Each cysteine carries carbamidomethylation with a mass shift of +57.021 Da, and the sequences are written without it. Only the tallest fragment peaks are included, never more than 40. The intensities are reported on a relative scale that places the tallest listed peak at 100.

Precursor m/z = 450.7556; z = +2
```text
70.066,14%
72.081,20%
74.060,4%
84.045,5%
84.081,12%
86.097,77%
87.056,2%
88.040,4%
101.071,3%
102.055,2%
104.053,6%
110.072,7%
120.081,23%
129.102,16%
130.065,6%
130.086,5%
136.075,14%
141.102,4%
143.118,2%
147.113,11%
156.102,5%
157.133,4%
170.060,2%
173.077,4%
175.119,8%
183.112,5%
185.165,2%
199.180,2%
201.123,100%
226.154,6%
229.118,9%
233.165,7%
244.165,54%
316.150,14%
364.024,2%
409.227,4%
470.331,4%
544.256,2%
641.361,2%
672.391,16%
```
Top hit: DISDLIPK - 98%
Monoisotopic mass: 899.4964 Da
Precursor mass error: +0.3 ppm
Matched intensity: 71%
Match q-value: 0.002
Fragment assignments: imm. P (70.066), imm. K-NH3 (84.081), imm. L/I (86.097), a1 (88.040), y1-H2O (129.102), y1-NH3 (130.086), y1 (147.113), a2 (201.123), y2-H2O (226.154), b2 (229.118), y2 (244.165), b3 (316.150), y4 (470.331), b5 (544.256), y6 (672.391)

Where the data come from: The digestion used trypsin.